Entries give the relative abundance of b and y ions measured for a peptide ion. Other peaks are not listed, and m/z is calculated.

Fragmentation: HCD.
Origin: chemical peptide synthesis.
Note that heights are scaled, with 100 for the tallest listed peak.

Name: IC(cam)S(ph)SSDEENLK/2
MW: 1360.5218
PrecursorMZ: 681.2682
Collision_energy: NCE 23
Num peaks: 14
147.113 10 y1+
260.197 6 y2+
274.122 51 b2+
374.240 11 y3+
441.120 8 b3+
503.282 8 y4+
624.726 100 y10++
730.211 9 b6+
747.352 13 y6+
834.384 19 y7+
859.254 7 b7+
921.416 17 y8+
1088.414 77 y9+
1248.445 8 y10+

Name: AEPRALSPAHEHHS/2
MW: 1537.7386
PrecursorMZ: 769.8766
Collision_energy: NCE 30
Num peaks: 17
243.109 43 y2+
380.168 25 y3+
454.241 4 b4+
509.210 6 y4+
580.296 15 b11++
638.362 4 b6+
646.269 7 y5+
648.826 36 b12++
669.837 100 y12++
717.355 60 b13++
725.394 9 b7+
814.359 6 y7+
893.484 9 b9+
901.391 3 y8+
1030.543 11 b10+
1159.585 28 b11+
1296.644 28 b12+

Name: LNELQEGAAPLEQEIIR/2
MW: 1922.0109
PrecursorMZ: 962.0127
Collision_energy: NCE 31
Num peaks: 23
175.119 6 y1+
228.134 16 b2+
288.203 5 y2+
357.177 41 b3+
401.287 4 y3+
470.261 10 b4+
499.287 2 y8++
530.330 4 y4+
598.320 5 b5+
658.388 8 y5+
727.362 5 b6+
784.384 1 b7+
787.431 6 y6+
855.421 4 b8+
900.515 2 y7+
926.458 6 b9+
997.568 100 y8+
1068.605 45 y9+
1139.642 14 y10+
1196.663 52 y11+
1325.706 34 y12+
1453.765 20 y13+
1566.849 4 y14+

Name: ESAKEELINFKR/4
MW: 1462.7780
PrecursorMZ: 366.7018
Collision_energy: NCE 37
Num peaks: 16
175.119 41 y1+
225.645 3 y3++
282.666 7 y4++
303.214 17 y2+
339.208 9 y5++
395.750 3 y6++
416.214 3 b4+
450.282 41 y3+
460.272 3 y7++
524.793 2 y8++
545.257 6 b5+
564.325 100 y4+
677.409 28 y5+
790.493 7 y6+
919.536 5 y7+
1048.579 2 y8+

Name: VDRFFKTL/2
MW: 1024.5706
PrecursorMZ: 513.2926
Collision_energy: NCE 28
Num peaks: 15
132.102 12 y1+
215.103 1 b2+
233.150 48 y2+
361.245 5 y3+
371.204 5 b3+
397.221 15 b6++
406.245 10 y6++
447.745 81 b7++
463.758 2 y7++
518.272 5 b4+
665.341 30 b5+
793.436 100 b6+
811.482 3 y6+
894.483 3 b7+
926.509 4 y7+

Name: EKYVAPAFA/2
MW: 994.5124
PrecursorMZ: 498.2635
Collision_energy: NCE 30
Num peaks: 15
237.123 100 y2+
258.145 13 b2+
296.160 2 b5++
308.160 5 y3+
344.687 13 b6++
380.205 3 b7++
405.213 39 y4+
421.208 11 b3+
476.250 20 y5+
520.277 13 b4+
591.314 23 b5+
688.366 5 b6+
738.382 2 y7+
759.404 84 b7+
906.472 7 b8+

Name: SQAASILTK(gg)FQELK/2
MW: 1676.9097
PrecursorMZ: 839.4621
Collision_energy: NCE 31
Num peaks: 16
147.113 14 y1+
216.098 66 b2+
260.197 13 y2+
287.135 72 b3+
358.172 22 b4+
389.239 10 y3+
445.204 11 b5+
664.366 29 y5+
731.917 12 y12++
906.504 26 y6+
1007.552 75 y7+
1120.636 100 y8+
1233.720 23 y9+
1320.752 47 y10+
1391.789 25 y11+
1462.826 23 y12+

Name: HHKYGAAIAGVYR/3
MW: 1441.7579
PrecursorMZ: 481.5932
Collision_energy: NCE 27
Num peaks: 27
175.119 5 y1+
275.125 10 b2+
283.158 3 y5++
283.645 2 b4++
338.182 5 y2+
339.700 3 y6++
347.675 13 b6++
383.193 38 b7++
403.220 2 b3+
437.251 5 y3+
439.735 30 b8++
475.254 11 b9++
494.272 58 y4+
503.764 3 b10++
553.299 2 b11++
565.309 100 y5+
584.827 6 y11++
623.305 2 b5+
653.357 15 y12++
678.393 21 y6+
694.342 5 b6+
749.430 9 y7+
765.379 17 b7+
820.468 1 y8+
877.489 4 y9+
878.463 4 b8+
1040.552 4 y10+

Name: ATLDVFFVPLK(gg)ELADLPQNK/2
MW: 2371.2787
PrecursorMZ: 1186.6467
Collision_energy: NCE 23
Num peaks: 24
401.203 4 b4+
486.267 39 y4+
500.271 11 b5+
599.351 21 y5+
647.340 12 b6+
714.378 7 y6+
740.412 4 y12++
785.415 7 y7+
789.946 4 y13++
794.408 18 b7+
863.480 5 y14++
893.477 39 b8+
898.499 5 y8+
937.015 12 y15++
986.549 12 y16++
1027.542 8 y9+
1044.062 5 y17++
1269.680 4 y10+
1345.751 3 b11+
1479.817 100 y12+
1578.885 13 y13+
1725.953 8 y14+
1773.942 7 b15+
1887.026 5 b16+

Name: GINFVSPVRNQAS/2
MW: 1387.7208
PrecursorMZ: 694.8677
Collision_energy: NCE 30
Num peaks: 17
171.113 11 b2+
177.087 2 y2+
285.156 46 b3+
386.209 2 y7++
432.224 21 b4+
531.293 6 b5+
575.290 7 y5+
618.325 3 b6+
666.357 3 y12++
674.358 2 y6+
771.411 45 y7+
858.443 100 y8+
957.511 38 y9+
970.547 3 b9+
1084.590 1 b10+
1104.580 11 y10+
1218.623 5 y11+